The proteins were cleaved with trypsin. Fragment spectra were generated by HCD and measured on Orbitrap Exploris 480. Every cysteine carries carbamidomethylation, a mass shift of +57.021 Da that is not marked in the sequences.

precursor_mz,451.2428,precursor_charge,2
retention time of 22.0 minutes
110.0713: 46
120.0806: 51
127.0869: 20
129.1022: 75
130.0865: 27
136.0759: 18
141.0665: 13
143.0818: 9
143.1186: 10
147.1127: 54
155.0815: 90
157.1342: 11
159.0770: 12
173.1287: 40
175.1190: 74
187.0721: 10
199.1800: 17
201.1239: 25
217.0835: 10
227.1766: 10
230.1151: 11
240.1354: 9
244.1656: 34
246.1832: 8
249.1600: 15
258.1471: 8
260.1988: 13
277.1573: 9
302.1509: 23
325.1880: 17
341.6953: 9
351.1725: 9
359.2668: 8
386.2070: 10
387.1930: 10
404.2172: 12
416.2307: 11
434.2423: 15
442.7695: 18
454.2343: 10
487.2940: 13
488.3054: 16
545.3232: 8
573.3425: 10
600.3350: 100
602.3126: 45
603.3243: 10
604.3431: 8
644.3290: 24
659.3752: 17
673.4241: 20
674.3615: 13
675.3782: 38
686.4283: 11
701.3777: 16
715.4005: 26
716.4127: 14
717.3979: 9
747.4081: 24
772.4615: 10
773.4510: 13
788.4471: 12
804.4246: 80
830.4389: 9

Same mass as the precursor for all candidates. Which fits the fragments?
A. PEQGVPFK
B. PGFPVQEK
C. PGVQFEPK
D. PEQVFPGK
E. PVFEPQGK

The answer is B.

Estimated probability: 98%
Peak labels: imm. F (120.0806), a2 (127.0869), y1-18 (129.1022), y1-17 (130.0865), y1 (147.1127), b2 (155.0815), y2-18 (258.1471), b3 (302.1509), internal PVQ (325.1880), y3-18 (386.2070), y3 (404.2172), y5 (600.3350), y6 (747.4081), y7 (804.4246)